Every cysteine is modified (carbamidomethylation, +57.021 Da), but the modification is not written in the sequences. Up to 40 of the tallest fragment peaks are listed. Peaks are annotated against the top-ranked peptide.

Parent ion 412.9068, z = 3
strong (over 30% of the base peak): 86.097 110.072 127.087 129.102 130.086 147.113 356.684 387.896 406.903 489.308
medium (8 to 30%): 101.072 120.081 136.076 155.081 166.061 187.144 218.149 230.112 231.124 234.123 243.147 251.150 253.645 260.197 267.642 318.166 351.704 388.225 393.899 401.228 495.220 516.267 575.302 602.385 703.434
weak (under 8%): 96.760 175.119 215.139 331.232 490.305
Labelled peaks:
y1+ +K	147.11
y2+ +I	260.20
y5+ +ITQ	602.39
y6+ +T	703.43
y10+++	393.90
b2+ +GP	155.08
b5++ +NKH	267.64
b6++ +T	318.17
y1-H2O+	129.10
y1-NH3+	130.09
b5-H2O+	516.27
a2+	127.09
prec-H2O+++	406.90
int. TI-CO	187.14
int. TI	215.14
int. TQ	230.11
int. NK	243.15
immonium L/I	86.10
immonium Q	101.07
immonium H	110.07
What it could be:
1. GPNKHTITQIK | 0.99
Mods: none
Theoretical neutral mass: 1235.6986 Da
Precursor error: -0.0 ppm
Share of listed intensity explained: 66%
Bond coverage: 6 of 10
Protein match: T-complex protein 1 subunit zeta (TRIADDRAFT_38421, B3SAN6)
Order not shown by the fragments: N3-H5, I7-Q9

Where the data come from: The biological source of the sample is Trichoplax sp. H2. Metaproteomics of whole Trichoplax H2 animals hosting two intracellular bacterial symbionts. Pooled samples of 10 or 30 individuals were analysed to characterise symbiont physiology. No experimental contrast between conditions is designed. The sample: material: whole animals. Cleaved with trypsin. Acquisition details: instrument Q Exactive, fragmentation HCD.